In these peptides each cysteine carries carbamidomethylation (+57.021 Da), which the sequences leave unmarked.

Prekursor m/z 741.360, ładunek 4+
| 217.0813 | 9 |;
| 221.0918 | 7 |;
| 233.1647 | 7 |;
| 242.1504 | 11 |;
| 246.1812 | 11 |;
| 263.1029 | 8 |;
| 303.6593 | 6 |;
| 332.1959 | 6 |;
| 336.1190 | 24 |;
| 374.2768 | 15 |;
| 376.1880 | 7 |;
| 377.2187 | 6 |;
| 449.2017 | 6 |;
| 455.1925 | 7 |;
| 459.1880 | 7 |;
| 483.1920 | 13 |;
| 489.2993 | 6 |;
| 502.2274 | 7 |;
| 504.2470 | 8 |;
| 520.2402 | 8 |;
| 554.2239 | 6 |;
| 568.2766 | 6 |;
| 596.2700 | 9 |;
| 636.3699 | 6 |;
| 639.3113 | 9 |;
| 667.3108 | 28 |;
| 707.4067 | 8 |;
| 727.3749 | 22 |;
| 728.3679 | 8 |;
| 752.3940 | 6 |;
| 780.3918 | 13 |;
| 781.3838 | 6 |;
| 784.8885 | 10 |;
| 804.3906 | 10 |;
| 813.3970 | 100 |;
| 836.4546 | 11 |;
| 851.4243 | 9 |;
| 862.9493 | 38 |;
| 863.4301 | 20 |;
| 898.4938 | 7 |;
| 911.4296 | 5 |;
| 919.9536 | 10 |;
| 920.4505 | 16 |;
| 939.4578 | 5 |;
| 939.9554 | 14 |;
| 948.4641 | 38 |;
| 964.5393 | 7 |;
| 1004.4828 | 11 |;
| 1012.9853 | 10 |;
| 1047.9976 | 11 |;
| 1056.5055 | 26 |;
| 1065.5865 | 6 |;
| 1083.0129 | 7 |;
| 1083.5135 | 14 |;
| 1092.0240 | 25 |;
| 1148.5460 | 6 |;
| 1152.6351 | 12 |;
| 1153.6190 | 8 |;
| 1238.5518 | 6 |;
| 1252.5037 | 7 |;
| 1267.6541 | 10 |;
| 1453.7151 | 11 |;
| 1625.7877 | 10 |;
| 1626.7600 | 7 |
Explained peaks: y(2) at 246.1812; y(3) at 374.2768; y(4) at 489.2993; y(5) at 636.3699; y(6) at 707.4067; y(7) at 836.4546; y(8) at 964.5393; y(9) at 1065.5865; y(10) at 1152.6351; y(11) at 1267.6541; y(12) at 1453.7151; y(12)++ at 727.3749; y(13)++ at 784.8885; y(14) at 1625.7877; y(14)++ at 813.3970; y(16)++ at 919.9536; y(17)++ at 948.4641; y(18)++ at 1012.9853; y(19)++ at 1056.5055; y(20)++ at 1092.0240; y(21)++ at 1148.5460; b(3) at 242.1504; b(5) at 520.2402; b(6) at 667.3108; b(7) at 780.3918; b(8) at 851.4243; b(12) at 1238.5518; b(26)+++ at 939.4578; y(14)-H2O++ at 804.3906; y(16)-NH3++ at 911.4296; y(17)-NH3++ at 939.9554; y(18)-NH3++ at 1004.4828; y(19)-NH3++ at 1047.9976; y(20)-H2O++ at 1083.0129; y(20)-NH3++ at 1083.5135; b(5)-H2O at 502.2274; b(9)-H2O at 920.4505; a(6) at 639.3113; a(7) at 752.3940; int SE at 217.0813; int GY at 221.0918; int DF at 263.1029; int FIA at 332.1959; int GYD at 336.1190; int DFI at 376.1880; int LGYD at 449.2017; int GYDF at 483.1920
Interpretation: ALGYDFIASEGNVGDWDSTKEAFDKVK
Estimated probability: 99%
PTMs: none | Molecular formula: C133H196N32O45 | Calculated mass: 2961.4032 Da

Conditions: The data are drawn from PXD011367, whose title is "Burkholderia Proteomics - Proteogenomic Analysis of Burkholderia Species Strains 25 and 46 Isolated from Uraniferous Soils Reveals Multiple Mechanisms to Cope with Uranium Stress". The material is from Burkholderia sp. H5.7(2011). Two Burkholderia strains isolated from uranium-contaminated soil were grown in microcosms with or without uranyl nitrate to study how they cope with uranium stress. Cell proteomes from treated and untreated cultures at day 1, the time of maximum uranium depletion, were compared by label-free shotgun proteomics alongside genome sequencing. Conditions of this sample: strain: SRS-46; genome: SAMN08567954; material: cells; treatment: untreated (no uranium); dose: 0 µM uranium; time: 1 day; medium: 4 M medium with 0.04% yeast extract. The proteins underwent trypsin digestion. These spectra were measured on Q Exactive.